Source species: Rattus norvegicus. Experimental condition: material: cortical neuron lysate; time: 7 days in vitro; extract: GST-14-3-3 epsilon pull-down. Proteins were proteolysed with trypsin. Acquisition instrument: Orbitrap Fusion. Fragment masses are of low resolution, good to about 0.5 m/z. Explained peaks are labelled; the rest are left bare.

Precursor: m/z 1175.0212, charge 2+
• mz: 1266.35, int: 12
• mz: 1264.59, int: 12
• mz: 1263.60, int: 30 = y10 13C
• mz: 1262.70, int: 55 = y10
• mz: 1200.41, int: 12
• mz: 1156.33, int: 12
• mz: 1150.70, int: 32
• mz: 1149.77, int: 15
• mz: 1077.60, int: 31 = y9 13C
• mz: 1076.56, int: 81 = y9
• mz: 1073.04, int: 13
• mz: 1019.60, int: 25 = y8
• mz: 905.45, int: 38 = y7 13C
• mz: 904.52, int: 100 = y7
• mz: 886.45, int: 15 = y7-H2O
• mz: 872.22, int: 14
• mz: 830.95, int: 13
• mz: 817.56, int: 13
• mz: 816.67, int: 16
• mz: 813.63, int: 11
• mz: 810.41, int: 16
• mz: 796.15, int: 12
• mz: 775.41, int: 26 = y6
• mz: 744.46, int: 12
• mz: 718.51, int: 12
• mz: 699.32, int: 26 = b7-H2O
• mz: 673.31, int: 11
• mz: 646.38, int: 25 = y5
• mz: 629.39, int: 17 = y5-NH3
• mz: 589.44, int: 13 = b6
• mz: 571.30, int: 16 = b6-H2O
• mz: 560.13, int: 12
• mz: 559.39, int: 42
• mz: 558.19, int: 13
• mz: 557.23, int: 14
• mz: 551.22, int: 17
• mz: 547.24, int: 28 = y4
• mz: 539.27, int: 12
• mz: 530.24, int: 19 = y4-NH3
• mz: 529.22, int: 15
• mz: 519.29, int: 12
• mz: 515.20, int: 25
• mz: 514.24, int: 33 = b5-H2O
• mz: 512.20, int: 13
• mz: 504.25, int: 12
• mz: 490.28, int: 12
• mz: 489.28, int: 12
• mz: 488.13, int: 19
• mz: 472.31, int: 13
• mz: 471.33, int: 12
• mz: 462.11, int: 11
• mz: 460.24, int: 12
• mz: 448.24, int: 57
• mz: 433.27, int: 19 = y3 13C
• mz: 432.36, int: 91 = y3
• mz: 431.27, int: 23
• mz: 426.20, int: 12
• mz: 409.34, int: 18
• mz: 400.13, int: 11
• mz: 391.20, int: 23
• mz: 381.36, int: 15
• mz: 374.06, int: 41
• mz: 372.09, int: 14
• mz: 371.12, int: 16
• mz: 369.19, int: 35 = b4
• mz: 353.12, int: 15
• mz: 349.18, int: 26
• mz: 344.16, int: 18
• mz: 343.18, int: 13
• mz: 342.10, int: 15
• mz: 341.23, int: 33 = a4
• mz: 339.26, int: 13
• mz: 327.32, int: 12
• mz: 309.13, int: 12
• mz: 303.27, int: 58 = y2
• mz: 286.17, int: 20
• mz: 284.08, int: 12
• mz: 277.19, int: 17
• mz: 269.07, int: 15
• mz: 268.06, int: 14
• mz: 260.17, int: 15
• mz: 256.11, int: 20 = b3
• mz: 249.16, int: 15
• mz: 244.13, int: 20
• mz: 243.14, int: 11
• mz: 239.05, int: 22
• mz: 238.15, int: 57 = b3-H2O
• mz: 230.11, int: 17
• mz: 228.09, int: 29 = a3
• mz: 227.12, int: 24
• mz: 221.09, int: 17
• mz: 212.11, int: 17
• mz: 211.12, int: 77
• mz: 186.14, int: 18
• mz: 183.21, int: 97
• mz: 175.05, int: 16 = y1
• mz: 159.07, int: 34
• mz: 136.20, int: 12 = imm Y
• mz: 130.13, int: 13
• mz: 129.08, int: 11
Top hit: GTPLYGQPSWWGDEEVDEQR (99%)
Formula: C104H145N27O36
Mass error: -2.9 ppm
Bond coverage: 13 of 19
Measured neutral mass: 2348.028 Da